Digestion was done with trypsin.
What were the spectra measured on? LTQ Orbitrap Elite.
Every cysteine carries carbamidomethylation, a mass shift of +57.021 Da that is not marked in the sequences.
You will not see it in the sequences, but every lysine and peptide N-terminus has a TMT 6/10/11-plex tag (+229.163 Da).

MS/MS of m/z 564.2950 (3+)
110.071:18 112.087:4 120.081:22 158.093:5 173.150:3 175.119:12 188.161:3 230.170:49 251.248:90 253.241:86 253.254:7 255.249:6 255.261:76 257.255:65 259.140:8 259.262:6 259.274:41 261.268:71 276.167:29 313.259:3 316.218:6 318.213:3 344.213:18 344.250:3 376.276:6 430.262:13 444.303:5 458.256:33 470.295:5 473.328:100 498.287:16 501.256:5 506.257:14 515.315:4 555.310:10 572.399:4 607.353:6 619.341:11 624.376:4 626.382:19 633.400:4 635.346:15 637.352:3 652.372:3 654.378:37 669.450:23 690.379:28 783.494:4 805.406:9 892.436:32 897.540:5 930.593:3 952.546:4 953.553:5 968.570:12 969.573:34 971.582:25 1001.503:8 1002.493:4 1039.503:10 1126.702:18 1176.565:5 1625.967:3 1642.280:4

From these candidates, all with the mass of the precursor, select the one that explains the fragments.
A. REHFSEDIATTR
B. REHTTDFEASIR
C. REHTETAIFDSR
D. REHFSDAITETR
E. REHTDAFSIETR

Answer: D

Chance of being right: 0.99
Ion assignments:
H immonium: 110.071
R-NH3 immonium: 112.087
F immonium: 120.081
y1-NH3+: 158.093
y1+: 175.119
tag ion: 230.170
y2-NH3+: 259.140
y2+: 276.167
b2-NH3+: 498.287
b6++: 501.256
y4+: 506.257
b2+: 515.315
y5+: 619.341
a3+: 624.376
b3-NH3+: 635.346
b3+: 652.372
y6+: 690.379
y7+: 805.406
y8+: 892.436
b6+: 1001.503
y9+: 1039.503
y10+: 1176.565